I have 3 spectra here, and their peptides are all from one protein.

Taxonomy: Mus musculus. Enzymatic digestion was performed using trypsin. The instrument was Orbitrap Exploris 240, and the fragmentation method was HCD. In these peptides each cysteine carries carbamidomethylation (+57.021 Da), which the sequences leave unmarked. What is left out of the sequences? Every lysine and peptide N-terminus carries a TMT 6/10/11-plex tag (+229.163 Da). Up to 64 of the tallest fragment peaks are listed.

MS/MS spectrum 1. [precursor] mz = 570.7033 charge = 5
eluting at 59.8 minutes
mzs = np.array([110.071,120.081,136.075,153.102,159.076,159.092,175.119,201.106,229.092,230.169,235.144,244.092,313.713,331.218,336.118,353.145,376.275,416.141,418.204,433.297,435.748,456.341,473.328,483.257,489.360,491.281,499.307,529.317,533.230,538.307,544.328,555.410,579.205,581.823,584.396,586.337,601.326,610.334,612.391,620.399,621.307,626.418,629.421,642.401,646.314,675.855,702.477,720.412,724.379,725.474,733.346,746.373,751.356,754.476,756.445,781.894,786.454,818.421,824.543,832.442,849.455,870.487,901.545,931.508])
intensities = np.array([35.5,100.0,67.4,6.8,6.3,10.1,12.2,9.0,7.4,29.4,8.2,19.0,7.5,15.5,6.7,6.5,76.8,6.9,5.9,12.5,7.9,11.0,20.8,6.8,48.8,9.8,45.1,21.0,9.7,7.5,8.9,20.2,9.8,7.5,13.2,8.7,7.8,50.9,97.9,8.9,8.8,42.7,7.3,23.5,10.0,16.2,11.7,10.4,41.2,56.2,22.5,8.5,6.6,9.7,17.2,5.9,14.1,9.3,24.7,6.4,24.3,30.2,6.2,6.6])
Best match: TPALIVYGDQDPMGSSSFQHLK
Estimated confidence: 99%
Ion assignments:
immonium F: 120.081
b4: 612.391
y1: 376.275
immonium Y: 136.075
b5: 725.474
y9(2+): 610.334
y2: 489.360
b3: 499.307
y3: 626.418
y11(2+): 724.379
immonium H: 110.071
tag ion: 230.169
b6: 824.543
internal DQ: 244.092
y10(2+): 675.855
b1: 331.218
a4: 584.396
y4: 754.476
y9-H2O(2+): 601.326
y3(2+): 313.713
y8(2+): 581.823
y7(2+): 538.307
internal GDQD: 416.141
y11(3+): 483.257
internal YGD: 336.118
y5: 901.545
y12(2+): 781.894

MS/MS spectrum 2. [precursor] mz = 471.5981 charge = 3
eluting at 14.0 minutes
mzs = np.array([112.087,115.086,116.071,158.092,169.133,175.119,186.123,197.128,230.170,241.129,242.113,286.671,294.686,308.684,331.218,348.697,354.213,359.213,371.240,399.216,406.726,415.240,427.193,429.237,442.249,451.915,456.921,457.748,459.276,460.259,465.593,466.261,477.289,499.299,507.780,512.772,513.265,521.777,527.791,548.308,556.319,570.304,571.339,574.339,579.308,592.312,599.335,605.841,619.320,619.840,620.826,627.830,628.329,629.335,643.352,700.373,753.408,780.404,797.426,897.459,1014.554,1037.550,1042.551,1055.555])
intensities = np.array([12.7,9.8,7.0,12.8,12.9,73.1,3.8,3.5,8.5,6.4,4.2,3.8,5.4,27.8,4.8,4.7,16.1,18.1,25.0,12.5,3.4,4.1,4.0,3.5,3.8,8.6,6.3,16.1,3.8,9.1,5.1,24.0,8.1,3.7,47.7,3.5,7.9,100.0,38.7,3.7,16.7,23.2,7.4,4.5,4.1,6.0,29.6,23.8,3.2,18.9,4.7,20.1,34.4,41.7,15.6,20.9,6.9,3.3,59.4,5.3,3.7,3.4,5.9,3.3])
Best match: ETRPGSGQPVR
Estimated confidence: 99%
Ion assignments:
b8(2+): 521.777
y1: 175.119
y8: 797.426
y10(2+): 527.791
b3-NH3: 599.335
b3(2+): 308.684
y3: 371.240
b9(2+): 570.304
y7: 700.373
b10(2+): 619.840
b1: 359.213
y5: 556.319
y3-NH3: 354.213
b7(2+): 457.748
y6: 643.352
internal PV-CO: 169.133
y1-NH3: 158.092
immonium R-NH3: 112.087
y8(2+): 399.216
b2: 460.259
tag ion: 230.170
b8-NH3(2+): 513.265
b5-NH3: 753.408
b8: 1042.551
b7-NH3: 897.459
precursor-H2O(3+): 465.593
a1: 331.218
b4-NH3(2+): 348.697
internal PGS: 242.113
internal PGSGQ: 427.193
y3(2+): 186.123
b2-H2O: 442.249
y4: 499.299
a8: 1014.554
internal PV: 197.128
b6(2+): 429.237
b8-H2O(2+): 512.772
y10-NH3: 1037.550
y8-NH3: 780.404

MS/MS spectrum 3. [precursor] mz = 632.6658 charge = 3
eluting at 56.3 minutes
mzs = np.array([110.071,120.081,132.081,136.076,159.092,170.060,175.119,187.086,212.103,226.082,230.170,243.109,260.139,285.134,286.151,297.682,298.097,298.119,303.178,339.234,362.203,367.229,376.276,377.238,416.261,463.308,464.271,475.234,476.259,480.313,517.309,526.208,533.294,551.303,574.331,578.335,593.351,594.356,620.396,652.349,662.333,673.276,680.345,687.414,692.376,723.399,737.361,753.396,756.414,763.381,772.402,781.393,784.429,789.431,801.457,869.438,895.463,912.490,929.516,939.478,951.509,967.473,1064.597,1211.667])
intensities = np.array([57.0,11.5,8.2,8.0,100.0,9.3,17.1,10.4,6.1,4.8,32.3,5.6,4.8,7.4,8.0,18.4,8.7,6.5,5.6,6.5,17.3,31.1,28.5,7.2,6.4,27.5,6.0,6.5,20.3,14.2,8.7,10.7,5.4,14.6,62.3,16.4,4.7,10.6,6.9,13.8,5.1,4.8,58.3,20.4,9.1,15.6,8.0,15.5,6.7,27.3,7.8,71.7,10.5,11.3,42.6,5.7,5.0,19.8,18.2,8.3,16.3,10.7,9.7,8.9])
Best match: FSSETWQNLGTLQR
Estimated confidence: 99%
Ion assignments:
immonium W: 159.092
b5: 781.393
y5: 574.331
b4: 680.345
y7: 801.457
tag ion: 230.170
b5-H2O: 763.381
y6: 687.414
y8-NH3: 912.490
y8: 929.516
y1: 175.119
a5: 753.396
b3: 551.303
a4: 652.349
immonium F: 120.081
b6: 967.473
y7-NH3: 784.429
y4: 517.309
a6: 939.478
y2-NH3: 286.151
b1: 377.238
y3: 416.261
b2: 464.271
internal QN: 243.109
y2: 303.178
b3-H2O: 533.294
b4-H2O: 662.333
Probable co-eluting peptide: HLNEIDLFHCIDPNDSK, charge 4, m/z 632.08; its peaks: y1 376.276, y2 463.308, b2 480.313, y3 578.335, b3 594.356, y4 692.376, b4 723.399, y5 789.431, b6 951.509, b7 1064.597, b8 1211.667

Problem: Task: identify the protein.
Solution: Putative protein-lysine deacylase ABHD14B (Abhd14b, Q8VCR7).

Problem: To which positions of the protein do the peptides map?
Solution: ETRPGSGQPVR (22-32), FSSETWQNLGTLQR (43-56), TPALIVYGDQDPMGSSSFQHLK (152-173).

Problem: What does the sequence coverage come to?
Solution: Of the 210 residues in the protein, the peptides cover 47, or 22%.